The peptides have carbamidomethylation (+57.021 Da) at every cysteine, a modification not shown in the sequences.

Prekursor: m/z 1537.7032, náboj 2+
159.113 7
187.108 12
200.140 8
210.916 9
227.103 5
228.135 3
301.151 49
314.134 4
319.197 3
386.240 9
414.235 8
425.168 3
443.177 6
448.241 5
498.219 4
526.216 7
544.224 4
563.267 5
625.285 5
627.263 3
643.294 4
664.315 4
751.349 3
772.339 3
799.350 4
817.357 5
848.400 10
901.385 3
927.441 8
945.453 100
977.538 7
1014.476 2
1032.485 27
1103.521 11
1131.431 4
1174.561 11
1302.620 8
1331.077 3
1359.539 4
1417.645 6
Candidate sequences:
1. SVNIPESETVEEDDLDGAAASPPSTDETAK (firm)
Molecular formula: C126H200N32O57
Theoretical neutral mass: 3073.3735 Da
Precursor error: +6.0 ppm
Bonds covered: 15 of 29
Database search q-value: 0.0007
Measured neutral mass: 3073.392 Da
Residues the ladder does not order: S1-V2, P5-L15, G17-A18, T28-K30
Identified fragments: 159.113 a2, 187.108 b2, 200.140 y2-H2O, 227.103 internal PE, 228.135 internal NI, 301.151 b3, 314.134 internal PES, 319.197 y3, 386.240 a4, 414.235 b4, 443.177 internal PESE, 448.241 y4, 498.219 internal PPSTD, 544.224 internal PESET, 563.267 y5, 627.263 internal PPSTDE, 643.294 internal PESETV, 664.315 y6, 751.349 y7, 848.400 y8, 927.441 y9-H2O, 945.453 y9, 1014.476 y10-H2O, 1032.485 y10, 1103.521 y11, 1174.561 y12, 1302.620 y14, 1331.077 y26(2+), 1417.645 y15

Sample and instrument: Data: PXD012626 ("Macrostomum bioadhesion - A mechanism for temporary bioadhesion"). Organism(s): Macrostomum lignano. Sample conditions: strain: DV1. Digestion of the proteins employed trypsin. The instrument in this experiment was Q Exactive; ions were fragmented by HCD.